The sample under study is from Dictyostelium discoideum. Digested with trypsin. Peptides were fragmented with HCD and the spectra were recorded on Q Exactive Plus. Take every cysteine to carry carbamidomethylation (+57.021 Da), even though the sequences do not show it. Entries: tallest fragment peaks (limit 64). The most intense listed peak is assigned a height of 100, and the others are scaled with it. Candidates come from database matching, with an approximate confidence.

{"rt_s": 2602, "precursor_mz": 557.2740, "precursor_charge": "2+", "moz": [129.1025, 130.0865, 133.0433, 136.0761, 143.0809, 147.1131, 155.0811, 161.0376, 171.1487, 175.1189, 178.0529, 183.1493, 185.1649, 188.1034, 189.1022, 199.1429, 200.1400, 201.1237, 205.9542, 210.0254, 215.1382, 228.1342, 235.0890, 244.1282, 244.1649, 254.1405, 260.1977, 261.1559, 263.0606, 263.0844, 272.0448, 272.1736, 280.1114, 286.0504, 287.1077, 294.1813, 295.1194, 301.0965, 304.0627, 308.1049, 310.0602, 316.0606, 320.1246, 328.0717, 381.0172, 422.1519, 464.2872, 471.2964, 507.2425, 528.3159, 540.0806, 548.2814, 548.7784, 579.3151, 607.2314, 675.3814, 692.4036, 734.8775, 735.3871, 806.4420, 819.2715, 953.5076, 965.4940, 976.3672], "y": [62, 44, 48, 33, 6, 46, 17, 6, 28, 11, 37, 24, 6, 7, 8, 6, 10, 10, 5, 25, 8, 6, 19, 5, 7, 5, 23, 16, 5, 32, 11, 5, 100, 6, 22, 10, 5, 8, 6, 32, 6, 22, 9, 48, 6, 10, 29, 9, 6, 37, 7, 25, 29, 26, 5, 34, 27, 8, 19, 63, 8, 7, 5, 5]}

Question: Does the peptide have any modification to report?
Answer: No modifications to list.

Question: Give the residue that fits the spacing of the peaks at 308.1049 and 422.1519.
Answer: A residue mass of 114.0429, that of asparagine (N), matches the observed gap of 114.0470.

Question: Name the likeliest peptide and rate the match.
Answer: {"CFNLDGFIK": "very strong"}

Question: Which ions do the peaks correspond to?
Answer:
280.1114: a2
806.4420: y7
129.1025: y1-H2O
133.0433: a1
147.1131: y1
130.0865: y1-NH3
308.1049: b2
464.2872: y4
692.4036: y6
579.3151: y5
260.1977: y2
422.1519: b3
200.1400: NL-CO internal
320.1246: DGF internal
953.5076: y8
228.1342: NL internal

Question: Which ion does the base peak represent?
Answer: The annotation at m/z 280.1114 is a2, which stands for the first 2 residues (CF), charge 1+, minus CO.

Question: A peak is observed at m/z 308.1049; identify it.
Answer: The m/z 308.1049 peak is b2, meaning the first 2 residues (CF), charge 1+.

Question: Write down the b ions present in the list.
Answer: b2 and b3.

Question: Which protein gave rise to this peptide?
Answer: Spore coat protein SP87 (pspD, P54643), residues 85 to 93.